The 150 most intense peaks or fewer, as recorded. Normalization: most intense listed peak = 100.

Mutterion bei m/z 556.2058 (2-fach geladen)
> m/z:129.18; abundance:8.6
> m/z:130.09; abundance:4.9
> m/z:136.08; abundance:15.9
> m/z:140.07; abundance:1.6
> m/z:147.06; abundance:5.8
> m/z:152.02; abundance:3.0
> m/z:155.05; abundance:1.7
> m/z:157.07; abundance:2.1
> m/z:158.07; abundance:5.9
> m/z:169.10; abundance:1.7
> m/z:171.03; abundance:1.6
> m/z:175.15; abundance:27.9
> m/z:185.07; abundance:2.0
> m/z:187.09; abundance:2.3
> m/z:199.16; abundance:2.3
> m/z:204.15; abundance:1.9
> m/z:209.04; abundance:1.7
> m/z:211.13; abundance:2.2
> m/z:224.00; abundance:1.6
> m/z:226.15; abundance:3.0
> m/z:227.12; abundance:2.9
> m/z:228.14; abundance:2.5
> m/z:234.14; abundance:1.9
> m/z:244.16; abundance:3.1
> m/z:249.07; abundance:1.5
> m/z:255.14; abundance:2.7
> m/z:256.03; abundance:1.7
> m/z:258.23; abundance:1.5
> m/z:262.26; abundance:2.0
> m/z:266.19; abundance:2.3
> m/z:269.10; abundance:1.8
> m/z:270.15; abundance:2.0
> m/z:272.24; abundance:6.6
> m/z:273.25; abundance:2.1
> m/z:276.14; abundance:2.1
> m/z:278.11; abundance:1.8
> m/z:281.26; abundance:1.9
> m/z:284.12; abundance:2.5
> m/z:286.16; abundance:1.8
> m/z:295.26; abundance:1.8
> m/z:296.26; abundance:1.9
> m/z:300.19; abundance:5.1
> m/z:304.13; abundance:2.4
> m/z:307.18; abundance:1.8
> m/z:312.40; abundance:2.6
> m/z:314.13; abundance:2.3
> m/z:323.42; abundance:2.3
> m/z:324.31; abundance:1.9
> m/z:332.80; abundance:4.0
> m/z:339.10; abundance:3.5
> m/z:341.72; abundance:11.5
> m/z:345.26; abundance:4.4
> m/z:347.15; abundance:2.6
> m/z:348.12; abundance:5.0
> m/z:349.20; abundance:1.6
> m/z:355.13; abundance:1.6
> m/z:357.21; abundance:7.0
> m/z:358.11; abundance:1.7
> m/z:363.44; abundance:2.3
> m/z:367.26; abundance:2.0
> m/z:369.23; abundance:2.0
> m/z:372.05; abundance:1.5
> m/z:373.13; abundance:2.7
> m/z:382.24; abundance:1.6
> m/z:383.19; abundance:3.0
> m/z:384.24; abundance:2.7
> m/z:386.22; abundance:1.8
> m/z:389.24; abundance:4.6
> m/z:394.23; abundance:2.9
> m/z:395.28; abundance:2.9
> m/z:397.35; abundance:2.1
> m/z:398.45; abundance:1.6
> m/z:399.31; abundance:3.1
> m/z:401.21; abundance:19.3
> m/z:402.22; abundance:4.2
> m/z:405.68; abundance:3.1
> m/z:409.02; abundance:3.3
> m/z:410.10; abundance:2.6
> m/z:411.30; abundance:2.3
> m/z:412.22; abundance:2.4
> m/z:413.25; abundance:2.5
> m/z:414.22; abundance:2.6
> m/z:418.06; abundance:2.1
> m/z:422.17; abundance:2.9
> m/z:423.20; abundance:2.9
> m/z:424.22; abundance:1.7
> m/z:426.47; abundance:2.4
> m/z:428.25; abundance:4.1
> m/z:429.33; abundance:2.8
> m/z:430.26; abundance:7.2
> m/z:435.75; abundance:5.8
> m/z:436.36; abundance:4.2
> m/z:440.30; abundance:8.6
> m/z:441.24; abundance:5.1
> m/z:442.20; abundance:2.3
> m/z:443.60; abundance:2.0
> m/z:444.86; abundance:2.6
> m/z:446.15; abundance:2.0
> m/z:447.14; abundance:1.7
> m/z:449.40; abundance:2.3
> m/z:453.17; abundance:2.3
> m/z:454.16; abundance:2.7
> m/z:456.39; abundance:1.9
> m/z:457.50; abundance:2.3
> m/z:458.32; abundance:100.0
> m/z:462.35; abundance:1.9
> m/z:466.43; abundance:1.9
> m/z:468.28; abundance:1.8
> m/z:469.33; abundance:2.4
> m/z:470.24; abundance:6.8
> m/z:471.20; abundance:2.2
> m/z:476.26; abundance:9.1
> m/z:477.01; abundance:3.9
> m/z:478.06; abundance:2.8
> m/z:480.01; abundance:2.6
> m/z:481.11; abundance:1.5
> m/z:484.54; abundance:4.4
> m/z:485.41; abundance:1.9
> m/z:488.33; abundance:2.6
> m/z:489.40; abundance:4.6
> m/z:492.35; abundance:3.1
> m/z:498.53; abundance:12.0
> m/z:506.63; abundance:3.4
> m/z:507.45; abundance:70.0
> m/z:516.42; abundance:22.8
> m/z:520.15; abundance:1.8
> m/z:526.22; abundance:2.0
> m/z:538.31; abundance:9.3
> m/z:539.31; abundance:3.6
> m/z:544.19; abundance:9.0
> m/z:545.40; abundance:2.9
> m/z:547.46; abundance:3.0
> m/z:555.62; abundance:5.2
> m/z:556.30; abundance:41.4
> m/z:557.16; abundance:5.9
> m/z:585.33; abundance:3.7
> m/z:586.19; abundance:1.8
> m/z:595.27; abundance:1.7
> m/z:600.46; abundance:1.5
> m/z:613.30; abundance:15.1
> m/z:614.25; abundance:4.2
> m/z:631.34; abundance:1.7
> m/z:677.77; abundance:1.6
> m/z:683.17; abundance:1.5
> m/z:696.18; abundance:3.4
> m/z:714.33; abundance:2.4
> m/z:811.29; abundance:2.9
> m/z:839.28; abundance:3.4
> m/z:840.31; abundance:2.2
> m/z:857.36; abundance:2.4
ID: CVS[Phospho]EHDWR
Reliability: 95%
Alternatives: -
PTMs: phosphorylation on S3 | Elemental formula: C43H63N14O17PS | Calculated mass: 1110.3954 Da | Precursor error: +1.5 ppm | Intensity explained: 37% | Measured neutral mass: 1110.397 Da | Residues whose order the peaks leave open: C1-E4, D6-R8
Fragment assignments: [(476.26, "y3"), (613.30, "y4"), (458.32, "y3-18"), (811.29, "y6-98"), (272.24, "b3-98"), (401.21, "b4-98"), (538.31, "b5-98"), (839.28, "b7-98"), (175.15, "y1 or a2"), (507.45, "precursor-98^2"), (402.22, "b4-98 13C"), (539.31, "b5-98 13C"), (614.25, "y4 13C"), (840.31, "b7-98 13C")]

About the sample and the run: Species: Mus musculus. The instrument was Orbitrap Fusion Lumos. Fragments were measured at unit resolution, so match them within 0.5 m/z.